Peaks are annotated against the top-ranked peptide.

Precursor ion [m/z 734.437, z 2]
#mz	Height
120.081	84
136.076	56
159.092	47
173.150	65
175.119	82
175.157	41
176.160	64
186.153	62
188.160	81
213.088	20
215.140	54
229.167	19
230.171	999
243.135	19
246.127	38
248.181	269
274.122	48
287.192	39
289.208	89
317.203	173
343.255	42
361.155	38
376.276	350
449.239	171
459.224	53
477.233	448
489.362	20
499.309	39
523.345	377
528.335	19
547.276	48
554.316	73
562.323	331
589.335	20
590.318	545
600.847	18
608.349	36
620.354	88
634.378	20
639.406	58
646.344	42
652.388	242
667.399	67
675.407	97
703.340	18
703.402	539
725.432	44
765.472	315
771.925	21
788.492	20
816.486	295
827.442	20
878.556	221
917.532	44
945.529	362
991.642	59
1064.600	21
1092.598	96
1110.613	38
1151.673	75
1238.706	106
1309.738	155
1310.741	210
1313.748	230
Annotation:
mz,ion
376.276,y_1
523.345,y_2
652.388,y_3
765.472,y_4
878.556,y_5
991.642,y_6
1151.673,y_7
317.203,b_1
477.233,b_2
590.318,b_3
703.402,b_4
816.486,b_5
945.529,b_6
1092.598,b_7
634.378,y_3-H2O
459.224,b_2-H2O
289.208,a_1
449.239,a_2
562.323,a_3
675.407,a_4
788.492,a_5
917.532,a_6
1064.600,a_7
725.432,precursor-H2O 2+
215.140,int LE-CO
243.135,int LE
246.127,int C[Carbamidomethyl]I-CO
274.122,int C[Carbamidomethyl]I
120.081,imm F
230.171,whole tag
Proposed sequence: [TMT6plex]-SC[Carbamidomethyl]IILEFK[TMT6plex] (99%)
Modifications: a TMT 6/10/11-plex tag on the N-terminus, carbamidomethylation on C2 and a TMT 6/10/11-plex tag on K8
Elemental formula: C62[13C]8H116N12[15N]2O17S
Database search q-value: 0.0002
Protein: Cleavage and polyadenylation specificity factor subunit 3 (CPSF3, Q9UKF6)
Organism: Homo sapiens
Residues whose order the peaks leave open: none

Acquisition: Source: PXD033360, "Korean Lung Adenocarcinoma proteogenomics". The sample analysed here came from Homo sapiens. Proteogenomic study of lung adenocarcinoma in never-smokers lacking EGFR and ALK alterations, integrating genome, transcriptome and TMT-based proteome and phosphoproteome of tumors and adjacent normal tissue. Tumors were classified into proliferation, immune, angiogenesis and metabolism subgroups with distinct outcomes. Each run is one high-pH fraction of a TMT 10-plex set mixing several patients' samples. Experimental condition: material: lung tissue; clinical group: never-smoker lung adenocarcinoma without EGFR or ALK alteration; extract: tryptic peptides, high-pH reversed-phase fraction, global proteome; fraction: 16. The protease used was trypsin. Mass spectrometer Q Exactive, fragmentation HCD.